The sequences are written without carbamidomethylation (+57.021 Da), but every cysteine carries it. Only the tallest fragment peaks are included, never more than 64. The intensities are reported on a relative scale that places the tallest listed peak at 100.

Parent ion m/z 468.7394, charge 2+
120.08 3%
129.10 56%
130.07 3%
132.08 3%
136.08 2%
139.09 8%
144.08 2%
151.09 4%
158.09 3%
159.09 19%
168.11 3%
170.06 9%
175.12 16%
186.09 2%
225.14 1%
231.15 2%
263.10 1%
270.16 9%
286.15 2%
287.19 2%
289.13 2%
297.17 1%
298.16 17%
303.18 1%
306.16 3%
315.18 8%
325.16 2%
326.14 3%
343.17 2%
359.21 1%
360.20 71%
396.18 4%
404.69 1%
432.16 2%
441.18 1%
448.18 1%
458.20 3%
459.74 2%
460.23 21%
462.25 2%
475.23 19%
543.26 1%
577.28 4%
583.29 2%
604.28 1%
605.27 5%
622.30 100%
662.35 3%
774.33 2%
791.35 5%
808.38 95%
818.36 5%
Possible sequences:
#1 KWFDGQR	99%
PTMs: none
Error: +3.1 ppm
Matched intensity: 76%
Order taken from the database: none
Peaks accounted for: 622.30 y5; 808.38 y6; 360.20 y3; 460.23 p-NH3++; 159.09 imm(W); 475.23 y4; 298.16 b2-NH3; 175.12 y1; 315.18 b2; 791.35 y6-NH3; 605.27 y5-NH3; 396.18 y6-NH3++; 577.28 b4; 120.08 imm(F); 458.20 y4-NH3; 158.09 y1-NH3; 343.17 y3-NH3; 287.19 a2; 186.09 int. GQ; 462.25 b3; 459.74 p-H2O++; 286.15 y2-NH3; 263.10 int. FD; 297.17 b2-H2O; 303.18 y2; 404.69 y6++; 448.18 int. FDGQ; 604.28 y5-H2O

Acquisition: The specimen is from Homo sapiens. Tandem mass spectra were obtained by HCD.